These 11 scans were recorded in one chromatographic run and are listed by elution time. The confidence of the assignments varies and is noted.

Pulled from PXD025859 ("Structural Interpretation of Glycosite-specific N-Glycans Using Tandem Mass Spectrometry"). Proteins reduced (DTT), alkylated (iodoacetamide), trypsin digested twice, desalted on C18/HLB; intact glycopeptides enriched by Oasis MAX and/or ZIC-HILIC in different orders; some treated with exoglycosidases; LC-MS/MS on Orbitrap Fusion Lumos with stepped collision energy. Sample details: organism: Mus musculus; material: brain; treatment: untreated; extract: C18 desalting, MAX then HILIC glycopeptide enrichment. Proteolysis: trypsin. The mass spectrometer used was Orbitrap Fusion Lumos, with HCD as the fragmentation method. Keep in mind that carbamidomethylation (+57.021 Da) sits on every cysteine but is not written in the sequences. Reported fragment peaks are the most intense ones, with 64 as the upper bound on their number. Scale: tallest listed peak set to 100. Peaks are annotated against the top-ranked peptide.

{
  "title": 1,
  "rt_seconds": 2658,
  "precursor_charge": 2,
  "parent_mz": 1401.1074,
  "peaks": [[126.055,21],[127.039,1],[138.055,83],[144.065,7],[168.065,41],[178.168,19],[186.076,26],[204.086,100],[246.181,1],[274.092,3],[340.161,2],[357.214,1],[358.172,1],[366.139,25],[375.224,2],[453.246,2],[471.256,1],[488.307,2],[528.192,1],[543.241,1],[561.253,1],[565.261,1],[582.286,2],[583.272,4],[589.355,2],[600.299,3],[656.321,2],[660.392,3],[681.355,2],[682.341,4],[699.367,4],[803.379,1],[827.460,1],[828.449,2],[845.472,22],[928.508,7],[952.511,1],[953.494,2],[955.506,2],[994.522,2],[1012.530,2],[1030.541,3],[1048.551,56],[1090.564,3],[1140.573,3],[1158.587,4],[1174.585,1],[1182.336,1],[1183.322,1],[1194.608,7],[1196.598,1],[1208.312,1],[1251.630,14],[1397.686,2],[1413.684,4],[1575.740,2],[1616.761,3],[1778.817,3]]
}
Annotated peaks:
- y2 +VK, 246.181
- y3 +E, 375.224
- y4 +I, 488.307
- y5 +T, 589.355
- y6 +A, 660.392
- b4, 358.172
- b5 +I, 471.256
- b6 +E, 600.299
- b7 +V, 699.367
- y3-18, 357.214
- b4-18, 340.161
- b5-18, 453.246
- b6-18, 582.286
- b6-17, 583.272
- b7-18, 681.355
- b7-17, 682.341
- oxonium HexNAc fragment, 138.055
- oxonium HexNAc fragment, 144.065
- oxonium HexNAc-2H2O, 168.065
- oxonium HexNAc-H2O, 186.076
- oxonium HexNAc, 204.086
- oxonium HexHexNAc, 366.139
- oxonium Hex2HexNAc, 528.192
- Y0, 845.472
- Y1, 1048.551
- Y1+Fuc, 1194.608
- Y2, 1251.630
- Y2+Fuc, 1397.686
- Y3, 1413.684
- Y4, 1575.740
Ranked matches: {"ANATIEVK with an N-glycan of about 1956 Da, composition not settled": 0.90}

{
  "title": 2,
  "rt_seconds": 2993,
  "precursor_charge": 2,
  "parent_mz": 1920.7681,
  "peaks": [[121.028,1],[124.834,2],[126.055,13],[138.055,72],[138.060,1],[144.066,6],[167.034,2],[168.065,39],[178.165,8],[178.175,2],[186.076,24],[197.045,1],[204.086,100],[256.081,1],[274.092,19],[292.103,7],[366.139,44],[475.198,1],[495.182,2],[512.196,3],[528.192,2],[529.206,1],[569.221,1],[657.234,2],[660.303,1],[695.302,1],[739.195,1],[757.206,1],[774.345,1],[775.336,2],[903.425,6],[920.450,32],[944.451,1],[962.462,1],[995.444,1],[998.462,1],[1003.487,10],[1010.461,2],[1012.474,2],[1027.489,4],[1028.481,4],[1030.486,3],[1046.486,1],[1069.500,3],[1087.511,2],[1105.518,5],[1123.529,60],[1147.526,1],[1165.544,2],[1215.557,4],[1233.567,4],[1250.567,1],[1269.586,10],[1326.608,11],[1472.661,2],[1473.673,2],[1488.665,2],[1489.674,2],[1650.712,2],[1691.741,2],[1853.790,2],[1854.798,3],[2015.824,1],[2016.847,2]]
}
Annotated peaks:
- b6, 660.303
- b7 +N, 774.345
- y4-17, 475.198
- oxonium HexNAc fragment, 138.055
- oxonium HexNAc fragment, 144.066
- oxonium HexNAc-2H2O, 168.065
- oxonium HexNAc-H2O, 186.076
- oxonium HexNAc, 204.086
- oxonium NeuAc-H2O, 274.092
- oxonium NeuAc, 292.103
- oxonium HexHexNAc, 366.139
- oxonium HexHexNAcFuc, 512.196
- oxonium Hex2HexNAc, 528.192
- oxonium HexHexNAcNeuAc, 657.234
- Y0, 920.450
- Y1, 1123.529
- Y1+Fuc, 1269.586
- Y2, 1326.608
- Y2+Fuc, 1472.661
- Y3, 1488.665
- Y4, 1650.712
- Y2+Fuc M+1, 1473.673
- Y3 M+1, 1489.674
Ranked matches: {"LSVECANK with an N-glycan of about 2920 Da, composition not settled": 0.90}

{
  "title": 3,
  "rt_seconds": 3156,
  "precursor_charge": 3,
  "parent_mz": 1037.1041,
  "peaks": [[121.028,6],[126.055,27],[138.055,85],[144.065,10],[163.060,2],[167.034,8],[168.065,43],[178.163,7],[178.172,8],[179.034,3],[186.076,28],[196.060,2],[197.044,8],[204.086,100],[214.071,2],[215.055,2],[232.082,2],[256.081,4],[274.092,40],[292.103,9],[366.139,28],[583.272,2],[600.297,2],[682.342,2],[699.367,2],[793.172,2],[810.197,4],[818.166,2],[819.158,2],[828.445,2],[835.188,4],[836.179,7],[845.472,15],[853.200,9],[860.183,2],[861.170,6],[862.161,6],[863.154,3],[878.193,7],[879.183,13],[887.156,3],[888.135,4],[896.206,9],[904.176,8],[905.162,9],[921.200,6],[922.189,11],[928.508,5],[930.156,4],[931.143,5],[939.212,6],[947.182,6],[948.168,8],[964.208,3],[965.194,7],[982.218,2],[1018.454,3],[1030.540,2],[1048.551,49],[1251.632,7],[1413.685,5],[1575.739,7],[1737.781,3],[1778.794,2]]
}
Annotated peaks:
- b6, 600.297
- b7 +V, 699.367
- b6-17, 583.272
- b7-17, 682.342
- oxonium HexNAc fragment, 138.055
- oxonium HexNAc fragment, 144.065
- oxonium HexNAc-2H2O, 168.065
- oxonium HexNAc-H2O, 186.076
- oxonium HexNAc, 204.086
- oxonium NeuAc-H2O, 274.092
- oxonium NeuAc, 292.103
- oxonium HexHexNAc, 366.139
- Y0, 845.472
- Y1, 1048.551
- Y2, 1251.632
- Y3, 1413.685
- Y4, 1575.739
- Y5, 1737.781
Ranked matches: {"AN[+2262.8143]ATIEVK selected as M+1": 0.90}

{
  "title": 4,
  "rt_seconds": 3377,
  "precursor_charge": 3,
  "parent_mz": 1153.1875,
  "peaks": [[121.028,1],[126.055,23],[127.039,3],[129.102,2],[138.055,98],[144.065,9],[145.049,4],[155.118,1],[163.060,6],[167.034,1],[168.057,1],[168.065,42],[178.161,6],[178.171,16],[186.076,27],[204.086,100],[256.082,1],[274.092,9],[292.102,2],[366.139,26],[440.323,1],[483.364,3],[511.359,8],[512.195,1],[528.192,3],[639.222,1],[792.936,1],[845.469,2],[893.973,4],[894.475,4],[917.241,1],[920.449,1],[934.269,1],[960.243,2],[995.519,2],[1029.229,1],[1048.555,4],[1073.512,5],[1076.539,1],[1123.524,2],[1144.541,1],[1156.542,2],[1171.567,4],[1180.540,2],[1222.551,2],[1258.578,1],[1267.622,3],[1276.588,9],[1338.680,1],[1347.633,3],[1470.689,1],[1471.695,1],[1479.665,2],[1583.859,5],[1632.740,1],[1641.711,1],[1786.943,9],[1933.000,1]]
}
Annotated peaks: no assignments
Ranked matches: no reliable match

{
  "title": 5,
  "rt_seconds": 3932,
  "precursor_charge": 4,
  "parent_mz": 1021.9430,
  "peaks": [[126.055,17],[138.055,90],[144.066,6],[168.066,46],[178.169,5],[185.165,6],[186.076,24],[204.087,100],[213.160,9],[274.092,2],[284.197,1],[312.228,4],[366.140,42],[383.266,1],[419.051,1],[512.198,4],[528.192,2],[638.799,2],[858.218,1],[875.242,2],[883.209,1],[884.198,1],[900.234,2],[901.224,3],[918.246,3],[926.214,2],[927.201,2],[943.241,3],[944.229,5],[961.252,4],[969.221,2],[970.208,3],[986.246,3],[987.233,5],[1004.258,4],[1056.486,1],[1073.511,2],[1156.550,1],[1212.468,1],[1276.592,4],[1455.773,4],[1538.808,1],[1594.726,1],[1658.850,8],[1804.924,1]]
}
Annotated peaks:
- y10, 1073.511
- b2 +VL, 213.160
- b3 +V, 312.228
- b4 +A, 383.266
- y10-17, 1056.486
- a2, 185.165
- oxonium HexNAc fragment, 138.055
- oxonium HexNAc fragment, 144.066
- oxonium HexNAc-2H2O, 168.066
- oxonium HexNAc-H2O, 186.076
- oxonium HexNAc, 204.087
- oxonium HexHexNAc, 366.140
- oxonium HexHexNAcFuc, 512.198
- oxonium Hex2HexNAc, 528.192
- Y0, 1455.773
- Y1, 1658.850
- Y1+Fuc, 1804.924
- int LVA, 284.197
Ranked matches: {"VLVAPPSEEANTTK plus an N-glycan near 2629 Da; its composition is open": 0.90}

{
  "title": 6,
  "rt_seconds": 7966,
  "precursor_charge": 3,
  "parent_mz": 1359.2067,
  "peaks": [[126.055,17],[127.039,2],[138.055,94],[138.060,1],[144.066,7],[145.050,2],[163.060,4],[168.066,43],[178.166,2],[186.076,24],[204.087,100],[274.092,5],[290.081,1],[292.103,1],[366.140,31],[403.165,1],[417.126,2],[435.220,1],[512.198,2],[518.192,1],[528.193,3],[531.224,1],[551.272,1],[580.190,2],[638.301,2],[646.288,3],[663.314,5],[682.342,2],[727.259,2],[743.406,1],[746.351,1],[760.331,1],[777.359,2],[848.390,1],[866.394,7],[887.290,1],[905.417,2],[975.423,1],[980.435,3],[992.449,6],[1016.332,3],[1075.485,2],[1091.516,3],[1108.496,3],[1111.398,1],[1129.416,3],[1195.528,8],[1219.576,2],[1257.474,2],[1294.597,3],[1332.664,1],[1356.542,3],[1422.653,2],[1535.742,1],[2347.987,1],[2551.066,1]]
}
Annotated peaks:
- y4, 435.220
- y6 +PM, 663.314
- y7 +N, 777.359
- y8 +A, 848.390
- y9 +G, 905.417
- y10 +S, 992.449
- y11 +V, 1091.516
- y12 +Q, 1219.576
- y13 +L, 1332.664
- b4, 417.126
- b5 +Y, 580.190
- b6 +F, 727.259
- b7 +C, 887.290
- b8 +E, 1016.332
- b9 +L, 1129.416
- b10 +Q, 1257.474
- b11 +V, 1356.542
- y6-17, 646.288
- y7-17, 760.331
- y10-17, 975.423
- b9-18, 1111.398
- oxonium HexNAc fragment, 138.055
- oxonium HexNAc fragment, 144.066
- oxonium HexNAc-2H2O, 168.066
- oxonium HexNAc-H2O, 186.076
- oxonium HexNAc, 204.087
- oxonium HexHexNAc, 366.140
- oxonium HexHexNAcFuc, 512.198
- oxonium Hex2HexNAc, 528.193
- Y0, 2347.987
- Y1, 2551.066
- int CE, 290.081
- int CEL, 403.165
- int CELQ, 531.224
Ranked matches: {"DEGDYFCELQVSGANPMSSNK carrying about 1728 Da of N-glycan of unsettled composition": 0.90}

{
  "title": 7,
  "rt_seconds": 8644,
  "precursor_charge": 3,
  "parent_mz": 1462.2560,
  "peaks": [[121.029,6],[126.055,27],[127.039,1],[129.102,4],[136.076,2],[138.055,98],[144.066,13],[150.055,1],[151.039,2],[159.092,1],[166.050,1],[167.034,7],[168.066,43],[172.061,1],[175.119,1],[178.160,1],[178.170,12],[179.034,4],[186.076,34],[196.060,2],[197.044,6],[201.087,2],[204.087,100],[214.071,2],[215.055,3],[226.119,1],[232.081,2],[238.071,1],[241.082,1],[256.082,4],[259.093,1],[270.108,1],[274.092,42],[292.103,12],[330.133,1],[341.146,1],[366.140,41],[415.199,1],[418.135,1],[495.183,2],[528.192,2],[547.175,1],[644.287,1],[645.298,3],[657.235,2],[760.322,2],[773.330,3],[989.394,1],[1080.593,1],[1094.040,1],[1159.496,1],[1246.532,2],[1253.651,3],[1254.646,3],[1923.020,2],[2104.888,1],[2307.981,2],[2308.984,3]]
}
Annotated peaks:
- y1 +R, 175.119
- y5, 645.298
- y6 +D, 760.322
- y8 +ND, 989.394
- y10 +GL, 1159.496
- y11 +S, 1246.532
- b3 +LDW, 415.199
- oxonium HexNAc fragment, 138.055
- oxonium HexNAc fragment, 144.066
- oxonium HexNAc-2H2O, 168.066
- oxonium HexNAc-H2O, 186.076
- oxonium HexNAc, 204.087
- oxonium HexHexNAc, 366.140
- oxonium Hex2HexNAc, 528.192
- Y0, 2104.888
- Y1, 2307.981
- Imm-Y, 136.076
- Imm-W, 159.092
- Y1 M+1, 2308.984
Ranked matches: {"LDWLGNCSGLNDDSYGYR with an N-glycan of about 2280 Da, composition not settled": 0.90}

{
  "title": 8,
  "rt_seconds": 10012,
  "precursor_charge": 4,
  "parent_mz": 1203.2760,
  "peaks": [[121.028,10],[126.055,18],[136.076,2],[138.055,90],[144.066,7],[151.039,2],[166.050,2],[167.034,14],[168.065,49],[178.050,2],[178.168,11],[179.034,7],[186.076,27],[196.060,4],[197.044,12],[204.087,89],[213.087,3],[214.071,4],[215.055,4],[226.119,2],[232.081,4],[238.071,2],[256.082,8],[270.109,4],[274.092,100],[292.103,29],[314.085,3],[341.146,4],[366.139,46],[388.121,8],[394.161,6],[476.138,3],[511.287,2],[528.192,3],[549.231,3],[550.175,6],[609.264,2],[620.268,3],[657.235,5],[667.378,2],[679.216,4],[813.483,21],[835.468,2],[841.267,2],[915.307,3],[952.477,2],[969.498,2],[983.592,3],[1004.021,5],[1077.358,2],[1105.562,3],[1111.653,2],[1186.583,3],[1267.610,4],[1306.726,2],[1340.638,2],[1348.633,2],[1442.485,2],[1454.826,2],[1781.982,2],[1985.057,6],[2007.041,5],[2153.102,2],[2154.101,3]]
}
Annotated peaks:
- y9, 813.483
- y11 +GI, 983.592
- y12 +Q, 1111.653
- y15 +TEI, 1454.826
- b9, 969.498
- b9-17, 952.477
- b11-18, 1105.562
- oxonium HexNAc fragment, 138.055
- oxonium HexNAc fragment, 144.066
- oxonium HexNAc-2H2O, 168.065
- oxonium HexNAc-H2O, 186.076
- oxonium HexNAc, 204.087
- oxonium HexHexNAc, 366.139
- oxonium Hex2HexNAc, 528.192
- Y0, 1781.982
- Y1, 1985.057
- int PGA, 226.119
Ranked matches: {"NNVTEIQGIPGAASGLIK with an N-glycan of about 3026 Da, composition not settled, taking the precursor as the M+2 isotope peak": 0.90}

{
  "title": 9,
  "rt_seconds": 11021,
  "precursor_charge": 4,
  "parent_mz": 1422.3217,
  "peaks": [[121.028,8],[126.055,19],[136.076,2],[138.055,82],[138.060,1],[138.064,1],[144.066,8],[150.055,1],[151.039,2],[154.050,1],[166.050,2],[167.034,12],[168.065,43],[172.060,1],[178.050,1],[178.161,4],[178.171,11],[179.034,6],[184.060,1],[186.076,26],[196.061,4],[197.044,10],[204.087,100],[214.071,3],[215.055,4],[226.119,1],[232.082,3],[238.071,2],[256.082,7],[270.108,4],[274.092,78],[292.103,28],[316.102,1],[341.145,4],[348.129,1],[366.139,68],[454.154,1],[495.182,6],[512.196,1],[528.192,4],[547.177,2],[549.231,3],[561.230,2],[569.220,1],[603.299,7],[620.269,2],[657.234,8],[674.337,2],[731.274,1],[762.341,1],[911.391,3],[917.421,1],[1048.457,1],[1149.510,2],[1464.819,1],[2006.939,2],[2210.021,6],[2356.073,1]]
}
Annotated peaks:
- y5, 603.299
- y6 +A, 674.337
- y8 +NE, 917.421
- y9 +M, 1048.457
- y10 +T, 1149.510
- oxonium HexNAc fragment, 138.055
- oxonium HexNAc fragment, 144.066
- oxonium HexNAc-2H2O, 168.065
- oxonium HexNAc-H2O, 186.076
- oxonium HexNAc, 204.087
- oxonium NeuAc-H2O, 274.092
- oxonium NeuAc, 292.103
- oxonium HexHexNAc, 366.139
- oxonium Hex2HexNAc, 528.192
- oxonium HexHexNAcNeuAc, 657.234
- Y0, 2006.939
- Y1, 2210.021
Ranked matches: {"AVISMLNETMNEAPEETK carrying about 3679 Da of N-glycan of unsettled composition": 0.90}

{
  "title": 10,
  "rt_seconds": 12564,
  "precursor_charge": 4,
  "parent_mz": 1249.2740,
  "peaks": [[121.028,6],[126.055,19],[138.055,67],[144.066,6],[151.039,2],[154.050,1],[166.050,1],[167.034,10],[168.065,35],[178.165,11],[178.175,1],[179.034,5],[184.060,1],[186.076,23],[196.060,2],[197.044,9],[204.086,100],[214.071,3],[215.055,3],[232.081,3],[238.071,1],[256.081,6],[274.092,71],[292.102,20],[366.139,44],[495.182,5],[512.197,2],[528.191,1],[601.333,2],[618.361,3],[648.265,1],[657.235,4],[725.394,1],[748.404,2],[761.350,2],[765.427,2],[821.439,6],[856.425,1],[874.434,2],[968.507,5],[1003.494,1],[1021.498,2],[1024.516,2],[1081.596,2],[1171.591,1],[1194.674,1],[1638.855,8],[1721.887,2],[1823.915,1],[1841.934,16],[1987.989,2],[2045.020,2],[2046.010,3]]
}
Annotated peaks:
- y5, 618.361
- y6 +F, 765.427
- b6, 648.265
- b7 +L, 761.350
- b8 +I, 874.434
- b9 +F, 1021.498
- y5-17, 601.333
- y6-17, 748.404
- b8-18, 856.425
- b9-18, 1003.494
- oxonium HexNAc fragment, 138.055
- oxonium HexNAc fragment, 144.066
- oxonium HexNAc-2H2O, 168.065
- oxonium HexNAc-H2O, 186.076
- oxonium HexNAc, 204.086
- oxonium NeuAc-H2O, 274.092
- oxonium NeuAc, 292.102
- oxonium HexHexNAc, 366.139
- oxonium Hex2HexNAc, 528.191
- oxonium HexHexNAcNeuAc, 657.235
- Y0, 1638.855
- Y1, 1841.934
- Y2, 2045.020
- Y2 M+1, 2046.010
Ranked matches: {"MTQESALIFPFLNK carrying about 3355 Da of N-glycan of unsettled composition": 0.90}

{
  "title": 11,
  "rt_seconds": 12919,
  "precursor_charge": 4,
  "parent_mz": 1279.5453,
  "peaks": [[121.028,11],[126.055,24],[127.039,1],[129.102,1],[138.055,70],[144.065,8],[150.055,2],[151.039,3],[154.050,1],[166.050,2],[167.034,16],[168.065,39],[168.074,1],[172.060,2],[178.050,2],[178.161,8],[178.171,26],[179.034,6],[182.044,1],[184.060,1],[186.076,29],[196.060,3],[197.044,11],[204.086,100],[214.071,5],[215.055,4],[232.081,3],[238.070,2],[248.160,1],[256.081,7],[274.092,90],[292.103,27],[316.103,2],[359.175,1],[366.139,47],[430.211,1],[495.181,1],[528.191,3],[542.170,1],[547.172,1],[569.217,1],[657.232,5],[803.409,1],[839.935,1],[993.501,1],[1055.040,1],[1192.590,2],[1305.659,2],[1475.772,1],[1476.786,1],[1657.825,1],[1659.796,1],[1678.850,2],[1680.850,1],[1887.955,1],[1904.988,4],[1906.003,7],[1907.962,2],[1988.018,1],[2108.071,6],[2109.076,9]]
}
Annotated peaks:
- y2 +TK, 248.160
- y12, 1475.772
- b3 +LMN, 359.175
- b4 +A, 430.211
- b7 +PLY, 803.409
- b14, 1657.825
- y1-18, 129.102
- oxonium HexNAc fragment, 138.055
- oxonium HexNAc fragment, 144.065
- oxonium HexNAc-2H2O, 168.065
- oxonium HexNAc-H2O, 186.076
- oxonium HexNAc, 204.086
- oxonium NeuAc-H2O, 274.092
- oxonium NeuAc, 292.103
- oxonium HexHexNAc, 366.139
- oxonium Hex2HexNAc, 528.191
- oxonium HexHexNAcNeuAc, 657.232
- Y0, 1904.988
- Y1, 2108.071
- y12 M+1, 1476.786
- Y0 M+1, 1906.003
- Y1 M+1, 2109.076
Ranked matches: {"LMNAPLYLAEWQNITK, glycosylated (about 3210 Da of glycan, composition uncertain)": 0.90}